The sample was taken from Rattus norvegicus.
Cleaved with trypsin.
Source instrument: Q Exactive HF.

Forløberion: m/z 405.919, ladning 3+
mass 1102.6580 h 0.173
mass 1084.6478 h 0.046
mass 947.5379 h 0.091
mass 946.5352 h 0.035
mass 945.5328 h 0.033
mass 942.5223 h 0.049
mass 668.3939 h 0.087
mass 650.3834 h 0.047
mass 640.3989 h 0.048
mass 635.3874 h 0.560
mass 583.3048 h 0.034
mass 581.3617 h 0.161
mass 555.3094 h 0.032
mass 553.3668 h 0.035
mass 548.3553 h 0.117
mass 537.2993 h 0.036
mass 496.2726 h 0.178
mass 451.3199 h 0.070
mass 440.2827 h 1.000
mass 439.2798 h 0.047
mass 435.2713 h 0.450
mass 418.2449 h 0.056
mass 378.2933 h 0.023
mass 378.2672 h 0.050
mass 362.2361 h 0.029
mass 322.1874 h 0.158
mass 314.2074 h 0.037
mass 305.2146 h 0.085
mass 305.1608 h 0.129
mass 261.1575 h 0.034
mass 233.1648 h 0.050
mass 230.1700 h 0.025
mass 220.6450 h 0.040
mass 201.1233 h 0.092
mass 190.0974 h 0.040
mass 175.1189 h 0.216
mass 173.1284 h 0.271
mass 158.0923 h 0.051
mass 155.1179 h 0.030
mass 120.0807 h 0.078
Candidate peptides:
* [TMTpro]-LYSLLFR: 99%
PTMs: a TMTpro tag on the N-terminus
Calculated monoisotopic mass: 1214.7348 Da
Intensity explained: 57%
Backbone bonds with an ion: 5 of 6
Marked peaks: 175.12 y1, 322.19 y2, 435.27 y3, 548.36 y4, 635.39 y5, 581.36 b2, 668.39 b3, 158.09 y1-NH3, 305.16 y2-NH3, 418.24 y3-NH3, 650.38 b3-H2O, 553.37 a2, 640.40 a3, 173.13 internal SL-CO, 201.12 internal SL, 233.16 internal LF-CO, 261.16 internal LF, 314.21 internal SLL, 120.08 Imm-F, 305.21 whole tag